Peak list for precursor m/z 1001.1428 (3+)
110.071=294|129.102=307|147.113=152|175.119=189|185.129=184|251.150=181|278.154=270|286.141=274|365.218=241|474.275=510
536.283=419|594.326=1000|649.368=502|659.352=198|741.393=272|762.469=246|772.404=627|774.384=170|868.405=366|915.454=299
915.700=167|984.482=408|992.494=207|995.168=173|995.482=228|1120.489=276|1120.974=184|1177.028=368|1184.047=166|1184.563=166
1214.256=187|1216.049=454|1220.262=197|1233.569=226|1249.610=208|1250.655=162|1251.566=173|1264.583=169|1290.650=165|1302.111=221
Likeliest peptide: DGIIHLIN(-nh3)SGSAALDGCM(ox)ACTGKDGQPVMK
How sure: 0.30
Next best: something else (0.70)
Observed mass: 3000.407 Da
Fragment matches: [(110.071, "immonium H"), (129.102, "y1-H2O"), (147.113, "y1"), (278.154, "y2"), (286.141, "b3"), (474.275, "y4"), (536.283, "b5"), (649.368, "b6"), (659.352, "y6"), (774.384, "y7"), (1120.489, "y23 2+"), (1177.028, "y24 2+"), (1233.569, "y25 2+"), (1264.583, "b26 2+"), (1302.111, "y26 2+")]

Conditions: The specimen is from Akkermansia muciniphila ATCC BAA-835. Experimental condition: strain: MucT (ATCC BAA-835); material: cells; medium: basal medium; treatment: vehicle control; time: 21 h. Enzyme: trypsin. Data were collected with HCD fragmentation on Orbitrap Exploris 480.